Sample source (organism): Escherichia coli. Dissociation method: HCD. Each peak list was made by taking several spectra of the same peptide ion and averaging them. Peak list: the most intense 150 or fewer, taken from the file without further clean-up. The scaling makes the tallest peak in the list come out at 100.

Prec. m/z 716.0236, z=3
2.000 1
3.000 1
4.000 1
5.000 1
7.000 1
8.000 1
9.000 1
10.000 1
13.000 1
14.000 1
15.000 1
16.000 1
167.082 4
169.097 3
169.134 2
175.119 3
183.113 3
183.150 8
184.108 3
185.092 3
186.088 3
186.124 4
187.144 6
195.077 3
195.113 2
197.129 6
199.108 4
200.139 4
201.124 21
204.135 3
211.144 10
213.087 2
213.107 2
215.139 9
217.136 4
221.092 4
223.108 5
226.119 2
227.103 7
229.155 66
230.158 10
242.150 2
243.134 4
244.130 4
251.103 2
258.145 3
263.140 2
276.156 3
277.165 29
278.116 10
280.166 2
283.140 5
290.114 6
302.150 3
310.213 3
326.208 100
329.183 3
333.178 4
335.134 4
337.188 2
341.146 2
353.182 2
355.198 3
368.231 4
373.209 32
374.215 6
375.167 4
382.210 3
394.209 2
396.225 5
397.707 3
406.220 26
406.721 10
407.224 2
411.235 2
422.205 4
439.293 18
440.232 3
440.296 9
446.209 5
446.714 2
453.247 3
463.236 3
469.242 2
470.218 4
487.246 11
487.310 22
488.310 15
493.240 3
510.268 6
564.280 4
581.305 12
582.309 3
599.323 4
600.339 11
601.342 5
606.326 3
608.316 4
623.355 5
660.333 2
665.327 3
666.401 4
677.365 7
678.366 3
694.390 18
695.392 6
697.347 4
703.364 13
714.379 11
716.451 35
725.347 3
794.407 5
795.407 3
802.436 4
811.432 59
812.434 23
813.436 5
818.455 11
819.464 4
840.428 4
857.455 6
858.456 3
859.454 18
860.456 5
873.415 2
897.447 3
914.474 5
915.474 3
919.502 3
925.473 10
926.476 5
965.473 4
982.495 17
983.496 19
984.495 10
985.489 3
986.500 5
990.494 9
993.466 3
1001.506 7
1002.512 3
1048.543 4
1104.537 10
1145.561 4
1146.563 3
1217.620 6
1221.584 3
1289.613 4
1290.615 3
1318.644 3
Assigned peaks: 276.156 is y2 +EK, 373.209 is y3 +P, 487.246 is y4 +N, 244.130 is y4++, 600.339 is y5 +L, 714.379 is y6 +N, 811.432 is y7 +P, 406.220 is y7++, 925.473 is y8 +N, 463.236 is y8++, 982.495 is y9 +G, 1145.561 is y10 +Y, 1289.613 is y12 +GS, 169.097 is b2 +AP, 283.140 is b3 +N, 396.225 is b4 +L, 453.247 is b5 +G, 581.305 is b6 +Q, 694.390 is b7 +L, 857.455 is b8 +Y, 914.474 is b9 +G, 1001.506 is b10 +S, 1221.584 is b12 +YG, 258.145 is y2-H2O, 355.198 is y3-H2O, 469.242 is y4-H2O, 697.347 is y6-NH3, 794.407 is y7-NH3, 397.707 is y7-NH3++, 965.473 is y9-NH3, 564.280 is b6-NH3, 677.365 is b7-NH3, 840.428 is b8-NH3, 897.447 is b9-NH3, 983.496 is b10-H2O, 368.231 is a4, 666.401 is a7, 335.134 is internal-YGN, 341.146 is internal-NPE, 382.210 is internal-PNLG, 510.268 is internal-PNLGQ, 623.355 is internal-PNLGQL, 665.327 is internal-PNLNPE, 374.215 is y3 M+1, 406.721 is y7++ M+1, 407.224 is y7++ M+2, 582.309 is b6 M+1, 601.342 is y5 M+1, 678.366 is b7-NH3 M+1, 695.392 is b7 M+1, 795.407 is y7-NH3 M+1, 812.434 is y7 M+1, 813.436 is y7 M+2, 858.456 is b8 M+1, 915.474 is b9 M+1, 926.476 is y8 M+1, 984.495 is b10-H2O M+1, 985.489 is b10-H2O M+2, 1002.512 is b10 M+1, 1146.563 is y10 M+1, 1290.615 is y12 M+1
Peptide call: APNLGQLYGSYGNPNLNPEK (prob. 0.99)
Molecular formula: C95H144N26O31; Calculated monoisotopic mass: 2145.0491 Da; Intensity explained: 42%; Bond coverage: 17 of 19